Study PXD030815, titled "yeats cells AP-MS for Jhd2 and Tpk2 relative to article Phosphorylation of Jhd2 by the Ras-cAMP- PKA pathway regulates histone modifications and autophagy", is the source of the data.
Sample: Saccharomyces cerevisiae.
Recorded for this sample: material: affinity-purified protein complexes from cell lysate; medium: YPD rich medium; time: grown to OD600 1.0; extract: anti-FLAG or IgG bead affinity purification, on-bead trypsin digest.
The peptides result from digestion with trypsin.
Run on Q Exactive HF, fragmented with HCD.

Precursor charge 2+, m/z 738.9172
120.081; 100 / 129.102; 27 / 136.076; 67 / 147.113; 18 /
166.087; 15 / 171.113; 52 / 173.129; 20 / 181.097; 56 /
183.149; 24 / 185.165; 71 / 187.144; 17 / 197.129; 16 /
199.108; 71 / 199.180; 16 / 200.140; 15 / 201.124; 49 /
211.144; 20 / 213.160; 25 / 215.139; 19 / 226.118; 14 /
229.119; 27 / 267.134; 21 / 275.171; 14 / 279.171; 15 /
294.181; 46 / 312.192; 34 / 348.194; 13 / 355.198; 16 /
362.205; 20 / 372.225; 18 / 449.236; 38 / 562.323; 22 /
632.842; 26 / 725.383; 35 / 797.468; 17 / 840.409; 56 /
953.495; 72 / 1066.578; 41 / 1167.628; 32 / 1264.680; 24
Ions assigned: 129.102 -> y1-H2O; 136.076 -> imm Y; 147.113 -> y1; 171.113 -> internal PT-CO; 181.097 -> internal PT-H2O; 183.149 -> internal LP-CO; 185.165 -> a2; 187.144 -> internal TI-CO; 197.129 -> internal TI-H2O; 199.108 -> internal PT; 200.140 -> y2-H2O; 201.124 -> y2-NH3; 211.144 -> internal LP; 213.160 -> b2; 215.139 -> internal TI; 229.119 -> internal LD; 275.171 -> y3; 294.181 -> internal LPT-H2O; 312.192 -> internal LPT; 362.205 -> y4; 449.236 -> y5; 562.323 -> y6; 632.842 -> y12++; 725.383 -> y7; 840.409 -> y8; 953.495 -> y9; 1066.578 -> y10; 1167.628 -> y11; 1264.680 -> y12
Top candidate: VLPTILDYLSSGAK (confidence 99%)
Mods: none
Molecular formula: C68H113N15O21
Explained intensity: 80%
Neutral mass: 1475.820 Da
Residues whose order the peaks leave open: V1-L2, G12-A13